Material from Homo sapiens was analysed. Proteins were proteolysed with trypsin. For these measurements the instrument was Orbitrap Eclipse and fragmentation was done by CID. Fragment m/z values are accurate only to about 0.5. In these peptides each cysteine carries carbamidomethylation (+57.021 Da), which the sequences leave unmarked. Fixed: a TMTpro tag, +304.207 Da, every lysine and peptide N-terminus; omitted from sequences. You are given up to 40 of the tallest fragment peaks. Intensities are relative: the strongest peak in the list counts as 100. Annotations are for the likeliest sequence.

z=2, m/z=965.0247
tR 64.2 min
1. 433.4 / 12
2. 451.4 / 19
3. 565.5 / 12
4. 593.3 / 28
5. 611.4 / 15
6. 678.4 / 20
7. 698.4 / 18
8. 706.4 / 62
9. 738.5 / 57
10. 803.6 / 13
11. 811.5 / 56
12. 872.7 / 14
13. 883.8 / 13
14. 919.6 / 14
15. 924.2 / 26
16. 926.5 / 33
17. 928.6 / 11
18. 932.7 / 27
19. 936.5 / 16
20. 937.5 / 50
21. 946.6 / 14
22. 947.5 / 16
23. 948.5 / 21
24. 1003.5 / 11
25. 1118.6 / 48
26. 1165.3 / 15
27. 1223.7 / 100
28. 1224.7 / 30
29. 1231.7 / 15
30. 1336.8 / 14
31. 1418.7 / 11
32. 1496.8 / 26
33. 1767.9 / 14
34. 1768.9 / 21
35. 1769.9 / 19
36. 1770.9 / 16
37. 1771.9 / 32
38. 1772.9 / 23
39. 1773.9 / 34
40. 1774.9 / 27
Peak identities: 451.4 = y1 +K, 611.4 = y2 +C, 698.4 = y3 +S, 811.5 = y4 +L, 926.5 = y5 +D, 1223.7 = y8 +PSL, 1336.8 = y9 +L, 1496.8 = y10 +C, 593.3 = b2 +QC, 706.4 = b3 +L, 803.6 = b4 +P, 1003.5 = b6 +SL, 1118.6 = b7 +D, 1231.7 = b8 +L, 678.4 = a3, 433.4 = b1 or y1-H2O, 1224.7 = y8 isotope
Matches: {"QCLPSLDLSCK": "confident"}
Mods: only the fixed ones | Formula: C70[13C]14H143N17[15N]4O25S2 | Monoisotopic mass: 1928.0357 Da | Matched intensity: 51% | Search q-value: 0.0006 | Source protein: DNA-dependent protein kinase catalytic subunit (PRKDC, P78527) | Residues: 1498-1508 | Order not shown by the fragments: S5-L6